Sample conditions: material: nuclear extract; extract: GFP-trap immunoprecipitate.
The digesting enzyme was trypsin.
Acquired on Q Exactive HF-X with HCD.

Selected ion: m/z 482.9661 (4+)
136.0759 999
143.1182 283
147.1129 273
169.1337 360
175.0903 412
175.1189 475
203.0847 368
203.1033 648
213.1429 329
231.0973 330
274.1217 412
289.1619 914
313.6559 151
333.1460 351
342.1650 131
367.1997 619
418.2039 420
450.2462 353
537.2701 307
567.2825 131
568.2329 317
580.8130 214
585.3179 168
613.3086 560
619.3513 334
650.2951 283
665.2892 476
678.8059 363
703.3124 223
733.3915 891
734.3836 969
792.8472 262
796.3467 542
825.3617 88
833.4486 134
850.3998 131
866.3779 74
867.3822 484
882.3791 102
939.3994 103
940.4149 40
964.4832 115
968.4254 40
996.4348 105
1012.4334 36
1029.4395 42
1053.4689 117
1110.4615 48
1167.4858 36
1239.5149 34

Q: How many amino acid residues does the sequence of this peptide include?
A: The peptide is 22 residues long.

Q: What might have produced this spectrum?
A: MAAAGGGGGGGRYYGGGNEGGR
Reliability: 99%

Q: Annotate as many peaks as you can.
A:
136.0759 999 imm Y
143.1182 283 unassigned
147.1129 273 unassigned
169.1337 360 unassigned
175.0903 412 a2
175.1189 475 y1
203.0847 368 b2
203.1033 648 unassigned
213.1429 329 unassigned
231.0973 330 unassigned
274.1217 412 b3
289.1619 914 y3
313.6559 151 unassigned
333.1460 351 unassigned
342.1650 131 unassigned
367.1997 619 unassigned
418.2039 420 y4
450.2462 353 unassigned
537.2701 307 unassigned
567.2825 131 unassigned
568.2329 317 unassigned
580.8130 214 unassigned
585.3179 168 unassigned
613.3086 560 unassigned
619.3513 334 unassigned
650.2951 283 y13^2
665.2892 476 unassigned
678.8059 363 y14^2
703.3124 223 y8
733.3915 891 unassigned
734.3836 969 unassigned
792.8472 262 y18^2
796.3467 542 unassigned
825.3617 88 unassigned
833.4486 134 unassigned
850.3998 131 unassigned
866.3779 74 y9
867.3822 484 unassigned
882.3791 102 unassigned
939.3994 103 unassigned
940.4149 40 unassigned
964.4832 115 unassigned
968.4254 40 unassigned
996.4348 105 unassigned
1012.4334 36 unassigned
1029.4395 42 y10
1053.4689 117 unassigned
1110.4615 48 unassigned
1167.4858 36 unassigned
1239.5149 34 unassigned